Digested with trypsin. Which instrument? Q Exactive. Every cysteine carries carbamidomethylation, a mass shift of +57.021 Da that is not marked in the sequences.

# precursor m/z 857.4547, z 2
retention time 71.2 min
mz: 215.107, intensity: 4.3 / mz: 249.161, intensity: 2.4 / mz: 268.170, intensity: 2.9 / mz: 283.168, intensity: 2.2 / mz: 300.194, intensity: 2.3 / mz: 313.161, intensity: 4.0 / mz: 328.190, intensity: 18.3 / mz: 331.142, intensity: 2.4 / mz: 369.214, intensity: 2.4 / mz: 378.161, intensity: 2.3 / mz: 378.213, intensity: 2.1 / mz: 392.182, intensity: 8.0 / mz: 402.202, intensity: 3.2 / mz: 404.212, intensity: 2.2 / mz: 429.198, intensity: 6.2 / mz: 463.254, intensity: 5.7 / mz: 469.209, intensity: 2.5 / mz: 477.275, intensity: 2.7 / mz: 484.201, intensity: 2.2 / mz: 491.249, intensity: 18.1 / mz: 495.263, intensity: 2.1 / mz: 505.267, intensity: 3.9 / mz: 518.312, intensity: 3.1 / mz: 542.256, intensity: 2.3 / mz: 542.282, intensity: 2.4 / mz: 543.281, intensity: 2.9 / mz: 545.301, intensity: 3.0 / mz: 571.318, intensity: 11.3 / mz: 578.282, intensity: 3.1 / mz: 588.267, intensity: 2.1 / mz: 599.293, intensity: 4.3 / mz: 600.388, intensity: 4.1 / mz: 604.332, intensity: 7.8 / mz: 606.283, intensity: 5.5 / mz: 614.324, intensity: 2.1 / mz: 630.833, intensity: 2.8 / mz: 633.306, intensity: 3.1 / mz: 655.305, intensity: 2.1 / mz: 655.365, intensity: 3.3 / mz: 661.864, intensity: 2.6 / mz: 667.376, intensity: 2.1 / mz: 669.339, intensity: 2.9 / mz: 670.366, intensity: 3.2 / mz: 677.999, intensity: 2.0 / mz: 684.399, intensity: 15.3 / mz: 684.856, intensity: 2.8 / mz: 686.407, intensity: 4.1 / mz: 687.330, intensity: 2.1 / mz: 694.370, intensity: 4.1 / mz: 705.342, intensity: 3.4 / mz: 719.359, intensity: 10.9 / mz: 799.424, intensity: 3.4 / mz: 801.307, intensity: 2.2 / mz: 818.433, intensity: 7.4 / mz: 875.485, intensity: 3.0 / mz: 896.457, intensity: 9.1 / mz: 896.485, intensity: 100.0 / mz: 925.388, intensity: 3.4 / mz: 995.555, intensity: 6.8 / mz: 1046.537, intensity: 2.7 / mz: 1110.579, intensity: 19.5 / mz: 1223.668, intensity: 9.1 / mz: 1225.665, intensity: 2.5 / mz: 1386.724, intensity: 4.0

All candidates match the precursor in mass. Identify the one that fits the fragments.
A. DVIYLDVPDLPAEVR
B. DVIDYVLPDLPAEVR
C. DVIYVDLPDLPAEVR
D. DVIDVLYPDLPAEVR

A fits best. Compare the matched b and y ions: 13 for A, 9 for B, 10 for C and 9 for D.

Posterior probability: 99%
What each peak is:
571.318 → y_5
684.399 → y_6 +L
799.424 → y_7 +D
896.485 → y_8 +P
995.555 → y_9 +V
1110.579 → y_10 +D
1223.668 → y_11 +L
1386.724 → y_12 +Y
328.190 → b_3 +DVI
491.249 → b_4 +Y
604.332 → b_5 +L
719.359 → b_6 +D
818.433 → b_7 +V
667.376 → y_6-17
684.856 → y_12-18^2
300.194 → a_3
463.254 → a_4
392.182 → int YLD
505.267 → int IYLD